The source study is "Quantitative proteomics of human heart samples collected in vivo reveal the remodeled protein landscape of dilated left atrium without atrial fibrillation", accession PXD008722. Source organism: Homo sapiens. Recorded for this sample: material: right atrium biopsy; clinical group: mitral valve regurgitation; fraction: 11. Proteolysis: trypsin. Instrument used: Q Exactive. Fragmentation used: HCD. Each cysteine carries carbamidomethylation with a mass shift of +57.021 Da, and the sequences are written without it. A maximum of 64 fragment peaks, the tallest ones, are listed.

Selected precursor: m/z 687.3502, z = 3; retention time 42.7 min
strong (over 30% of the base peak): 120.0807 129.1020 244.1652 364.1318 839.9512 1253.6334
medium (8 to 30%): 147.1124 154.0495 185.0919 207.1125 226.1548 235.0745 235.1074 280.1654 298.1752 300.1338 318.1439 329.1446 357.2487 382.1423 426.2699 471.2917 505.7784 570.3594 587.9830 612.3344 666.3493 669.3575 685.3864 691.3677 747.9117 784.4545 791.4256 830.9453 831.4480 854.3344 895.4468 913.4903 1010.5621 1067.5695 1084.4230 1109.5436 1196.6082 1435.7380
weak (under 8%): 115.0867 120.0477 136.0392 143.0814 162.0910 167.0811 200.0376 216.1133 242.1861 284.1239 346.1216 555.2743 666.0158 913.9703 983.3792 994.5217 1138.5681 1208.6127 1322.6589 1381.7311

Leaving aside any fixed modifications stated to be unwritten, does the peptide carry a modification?
Affirmative: oxidation on M3.

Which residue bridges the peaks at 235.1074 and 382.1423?
The interval measures 147.0349 and matches methionine (M) with oxidation, residue mass 147.0354.

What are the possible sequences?
FSM[+15.9949]PSLKGEGPEVDVNLPK - high

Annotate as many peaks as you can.
120.0807 F immonium, 129.1020 y1-H2O, 147.1124 y1, 167.0811 int PS-H2O, 185.0919 int PS, 207.1125 a2, 226.1548 y2-H2O, 235.0745 int SM[+15.9949], 235.1074 b2, 242.1861 int LK, 244.1652 y2, 280.1654 int PSL-H2O, 284.1239 int EGP, 298.1752 int PSL, 318.1439 b3-CH4SO, 329.1446 int DVN, 357.2487 y3, 364.1318 b3-H2O, 382.1423 b3, 426.2699 int PSLK, 471.2917 y4, 505.7784 y9^2+, 570.3594 y5, 612.3344 int PSLKGE, 666.0158 prec-CH4SO^3+, 666.3493 prec-CH4SO^3+ M+1, 685.3864 y6, 691.3677 y13^2+, 747.9117 y14^2+, 784.4545 y7, 791.4256 y15^2+, 830.9453 y16-H2O^2+, 831.4480 y16-H2O^2+ M+1, 839.9512 y16^2+, 913.4903 y8, 1067.5695 y10, 1196.6082 y11, 1253.6334 y12, 1381.7311 y13